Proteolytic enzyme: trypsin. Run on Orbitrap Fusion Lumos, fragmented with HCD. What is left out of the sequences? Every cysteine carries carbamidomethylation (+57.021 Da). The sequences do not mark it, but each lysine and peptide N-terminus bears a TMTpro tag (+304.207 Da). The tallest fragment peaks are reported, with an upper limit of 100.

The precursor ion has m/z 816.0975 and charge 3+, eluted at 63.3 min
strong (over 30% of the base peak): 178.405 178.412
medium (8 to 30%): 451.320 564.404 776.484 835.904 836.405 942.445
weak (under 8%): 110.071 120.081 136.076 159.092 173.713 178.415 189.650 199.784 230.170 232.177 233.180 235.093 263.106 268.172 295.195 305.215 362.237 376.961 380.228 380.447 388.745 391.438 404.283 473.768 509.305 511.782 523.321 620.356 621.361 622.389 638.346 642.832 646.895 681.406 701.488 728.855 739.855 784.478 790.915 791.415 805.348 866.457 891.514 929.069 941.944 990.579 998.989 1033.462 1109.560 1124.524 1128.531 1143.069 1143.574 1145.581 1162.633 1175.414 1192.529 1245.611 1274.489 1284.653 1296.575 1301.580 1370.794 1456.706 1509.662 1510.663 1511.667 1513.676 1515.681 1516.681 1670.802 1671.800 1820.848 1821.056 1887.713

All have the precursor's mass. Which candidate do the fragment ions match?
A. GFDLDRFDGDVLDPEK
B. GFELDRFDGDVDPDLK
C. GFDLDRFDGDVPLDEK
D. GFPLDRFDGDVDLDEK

Answer: B
Matching the b and y ions to the spectrum gives 3 for A, 20 for B, 3 for C and 7 for D.

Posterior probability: 0.99
Marked peaks:
ion	m/z
y(1)	451.320
y(2)	564.404
y(4)	776.484
y(4) 2+	388.745
y(5)	891.514
y(6)	990.579
y(8)	1162.633
y(11) 2+	790.915
b(1)	362.237
b(2)	509.305
b(3)	638.346
b(5)	866.457
b(6) 2+	511.782
b(8)	1284.653
b(8) 2+	642.832
b(10)	1456.706
b(10) 2+	728.855
b(12)	1670.802
b(12) 2+	835.904
b(14) 2+	941.944
y(4)-NH3 2+	380.228
imm. F	120.081
cleaved tag	305.215
y(11) 2+ isotope	791.415
b(12) 2+ isotope	836.405
b(14) 2+ isotope	942.445
b(12) isotope	1671.800